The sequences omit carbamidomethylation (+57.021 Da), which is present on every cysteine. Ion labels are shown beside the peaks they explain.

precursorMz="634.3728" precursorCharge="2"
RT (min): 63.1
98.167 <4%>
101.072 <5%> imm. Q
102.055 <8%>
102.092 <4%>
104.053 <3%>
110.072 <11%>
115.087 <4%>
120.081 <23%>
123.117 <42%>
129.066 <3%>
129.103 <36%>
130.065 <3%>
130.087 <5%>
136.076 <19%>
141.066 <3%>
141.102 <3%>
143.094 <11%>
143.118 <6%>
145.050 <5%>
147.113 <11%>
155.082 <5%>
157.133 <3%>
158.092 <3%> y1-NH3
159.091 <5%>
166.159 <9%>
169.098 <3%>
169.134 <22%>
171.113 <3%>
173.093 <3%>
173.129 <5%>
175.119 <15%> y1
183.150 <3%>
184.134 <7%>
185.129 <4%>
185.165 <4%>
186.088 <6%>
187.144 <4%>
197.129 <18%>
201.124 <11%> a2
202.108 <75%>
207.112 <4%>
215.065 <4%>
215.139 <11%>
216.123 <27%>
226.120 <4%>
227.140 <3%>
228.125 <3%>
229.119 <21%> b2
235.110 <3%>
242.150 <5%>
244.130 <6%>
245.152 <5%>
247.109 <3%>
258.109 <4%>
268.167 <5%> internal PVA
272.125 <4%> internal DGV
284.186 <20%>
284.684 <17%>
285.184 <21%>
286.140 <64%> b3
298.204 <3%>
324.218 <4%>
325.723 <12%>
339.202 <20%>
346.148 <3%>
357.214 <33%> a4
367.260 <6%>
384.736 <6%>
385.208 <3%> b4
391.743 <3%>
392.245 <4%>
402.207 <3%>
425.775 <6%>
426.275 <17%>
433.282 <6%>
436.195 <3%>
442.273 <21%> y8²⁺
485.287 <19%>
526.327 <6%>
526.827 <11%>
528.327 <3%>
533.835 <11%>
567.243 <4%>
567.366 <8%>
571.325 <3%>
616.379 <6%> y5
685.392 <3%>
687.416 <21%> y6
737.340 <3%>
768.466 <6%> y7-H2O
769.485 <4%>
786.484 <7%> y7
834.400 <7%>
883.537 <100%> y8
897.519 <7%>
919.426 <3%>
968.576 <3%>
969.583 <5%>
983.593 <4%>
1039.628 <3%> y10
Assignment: LDGVPVATVQLR (confidence 99%)
Modified residues: none
Formula: C56H98N16O17
Calculated monoisotopic mass: 1266.7296 Da
Bond coverage: 7 of 11
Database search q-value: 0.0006
Protein: Zeta-carotene desaturase, chloroplastic/chromoplastic (ZDS, D8LJ40)
Residues: 406-417
Precursor neutral mass: 1266.731 Da
Order not fixed by the main ion series: L1-D2, T8-L11

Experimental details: The material is from Ectocarpus siliculosus. Recorded for this sample: strain: Ec32; material: histones from isolated nuclei; extract: acid-extracted histones, SDS-PAGE gel band, protease digest. The proteins underwent trypsin digestion. These are HCD spectra acquired on Q Exactive HF-X.